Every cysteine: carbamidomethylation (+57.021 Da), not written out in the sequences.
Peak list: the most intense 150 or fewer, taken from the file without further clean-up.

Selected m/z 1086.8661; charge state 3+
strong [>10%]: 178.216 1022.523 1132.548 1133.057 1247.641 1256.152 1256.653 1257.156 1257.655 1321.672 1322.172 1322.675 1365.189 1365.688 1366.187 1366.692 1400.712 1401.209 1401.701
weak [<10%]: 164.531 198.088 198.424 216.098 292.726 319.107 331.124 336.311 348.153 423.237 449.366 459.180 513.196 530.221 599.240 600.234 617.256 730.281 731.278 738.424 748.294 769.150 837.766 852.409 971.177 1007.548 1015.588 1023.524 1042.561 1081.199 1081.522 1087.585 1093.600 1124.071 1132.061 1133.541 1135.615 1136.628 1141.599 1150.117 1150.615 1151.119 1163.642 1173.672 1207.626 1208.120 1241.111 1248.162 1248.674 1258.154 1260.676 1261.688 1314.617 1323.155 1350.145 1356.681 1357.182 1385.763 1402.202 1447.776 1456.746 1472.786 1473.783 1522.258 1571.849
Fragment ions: [(423.237, "y3 +FTR"), (852.409, "y7"), (1022.523, "y9 +GI"), (1135.615, "y10 +L"), (1248.674, "y11 +L"), (1385.763, "y12 +H"), (1472.786, "y13 +S"), (1571.849, "y14 +V"), (1042.561, "y18^2"), (1150.117, "y20^2 +NT"), (1207.626, "y21^2 +D"), (1256.152, "y22^2 +P"), (1321.672, "y23^2 +M"), (1365.189, "y24^2 +S"), (1400.712, "y25^2 +A"), (1522.258, "y27^2 +DQ"), (216.098, "b2 +NT"), (331.124, "b3 +D"), (459.180, "b4 +Q"), (530.221, "b5 +A"), (617.256, "b6 +S"), (748.294, "b7 +M"), (1141.599, "y20-NH3^2"), (1247.641, "y22-NH3^2"), (1356.681, "y24-NH3^2"), (198.088, "b2-H2O"), (513.196, "b5-NH3"), (599.240, "b6-H2O"), (600.234, "b6-NH3"), (730.281, "b7-H2O"), (1081.199, "precursor-NH3^3"), (731.278, "b7-H2O iso1"), (1023.524, "y9 iso1"), (1136.628, "y10 iso1"), (1150.615, "y20^2 iso1"), (1151.119, "y20^2 iso2"), (1208.120, "y21^2 iso1"), (1256.653, "y22^2 iso1"), (1257.156, "y22^2 iso2"), (1257.655, "y22^2 iso3"), (1322.172, "y23^2 iso1"), (1322.675, "y23^2 iso2"), (1357.182, "y24-NH3^2 iso1"), (1365.688, "y24^2 iso1"), (1366.187, "y24^2 iso2"), (1366.692, "y24^2 iso3"), (1401.209, "y25^2 iso1"), (1401.701, "y25^2 iso2"), (1402.202, "y25^2 iso3"), (1473.783, "y13 iso1")]
Candidate peptides:
1) NTDQASMPDNTAAQK[GG]VSHLLGINVTDFTR (prob. 0.99)
Mods: a diglycine remnant of ubiquitin on K15
Formula: C136H220N42O49S
Matched intensity: 77%
Cleavages seen: 17 of 28
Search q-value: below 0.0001
From protein: Myosin-9 (MYH9, P35579)
Location: 359-387
Taxon: Homo sapiens
Residues the ladder does not order: N1-T2, N10-T11, A12-K15, G21-I22, N23-D26, F27-R29

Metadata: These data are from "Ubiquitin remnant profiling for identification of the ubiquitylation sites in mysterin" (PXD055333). Source species: Homo sapiens. Conditions of this sample: strain: HEK293T; material: cells; genotype: mysterin wild type overexpression; extract: K-ε-GG ubiquitin remnant peptide enrichment. Digestion of the proteins employed trypsin. Note that the data were acquired on Orbitrap Fusion Lumos with HCD fragmentation.